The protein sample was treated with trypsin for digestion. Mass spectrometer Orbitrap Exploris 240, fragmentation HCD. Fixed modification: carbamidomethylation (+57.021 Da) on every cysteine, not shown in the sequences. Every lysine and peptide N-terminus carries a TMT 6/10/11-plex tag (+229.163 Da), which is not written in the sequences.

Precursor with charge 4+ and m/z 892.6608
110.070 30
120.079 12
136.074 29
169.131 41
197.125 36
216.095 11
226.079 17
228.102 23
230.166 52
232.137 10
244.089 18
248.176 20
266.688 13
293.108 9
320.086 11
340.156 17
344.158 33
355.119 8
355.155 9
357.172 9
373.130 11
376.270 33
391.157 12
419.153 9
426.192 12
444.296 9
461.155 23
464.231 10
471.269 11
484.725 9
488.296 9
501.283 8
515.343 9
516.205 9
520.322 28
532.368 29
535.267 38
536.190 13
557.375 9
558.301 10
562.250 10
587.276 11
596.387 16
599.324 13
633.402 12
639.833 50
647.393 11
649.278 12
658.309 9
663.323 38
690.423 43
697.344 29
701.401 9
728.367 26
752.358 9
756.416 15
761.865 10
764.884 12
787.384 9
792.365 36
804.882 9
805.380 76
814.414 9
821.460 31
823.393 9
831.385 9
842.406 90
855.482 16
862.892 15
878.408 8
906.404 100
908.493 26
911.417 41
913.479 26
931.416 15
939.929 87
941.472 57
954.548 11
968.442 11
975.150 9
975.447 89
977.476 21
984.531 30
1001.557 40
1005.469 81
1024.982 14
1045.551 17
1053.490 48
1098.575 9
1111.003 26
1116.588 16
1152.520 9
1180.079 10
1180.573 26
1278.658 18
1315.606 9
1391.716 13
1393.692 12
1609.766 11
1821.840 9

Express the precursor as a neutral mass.
The calculation (m/z − 1.00728) × 4 returns 3566.614 Da.

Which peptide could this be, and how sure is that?
M(ox)SAQENVPVM(ox)NGVAGPDSEDYNPWADRK, 90%

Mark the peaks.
{"376.270": "y1", "532.368": "y2", "266.688": "y2^2", "647.393": "y3", "1001.557": "y6", "501.283": "y6^2", "558.301": "y7^2", "1278.658": "y8", "639.833": "y8^2", "1393.692": "y9", "697.344": "y9^2", "761.865": "y10^2", "1609.766": "y11", "805.380": "y11^2", "862.892": "y12^2", "1821.840": "y13", "911.417": "y13^2", "939.929": "y14^2", "975.447": "y15^2", "1024.982": "y16^2", "1053.490": "y17^2", "464.231": "b2", "535.267": "b3", "663.323": "b4", "792.365": "b5", "906.404": "b6", "1005.469": "b7", "515.343": "y2-NH3", "701.401": "y4-NH3", "984.531": "y6-NH3", "1098.575": "y7-NH3", "931.416": "y14-NH3^2", "471.269": "b3-CH4SO", "599.324": "b4-CH4SO", "728.367": "b5-CH4SO", "842.406": "b6-CH4SO", "941.472": "b7-CH4SO", "878.408": "a6", "977.476": "a7", "169.131": "int(VP-CO)", "197.125": "int(VP)", "216.095": "int(EN-CO)", "226.079": "int(EN-H2O)", "244.089": "int(EN)", "344.158": "int(PVM(ox))", "136.074": "imm. Y", "230.166": "cleaved tag"}

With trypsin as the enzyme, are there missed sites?
1, C-terminal to R27.

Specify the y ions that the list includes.
y1, y2, y3, y6, y7, y8, y9, y10, y11, y12, y13, y14, y15, y16 and y17.

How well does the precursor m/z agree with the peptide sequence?
That is an error of -18.8 ppm, since the calculated m/z is 892.6776.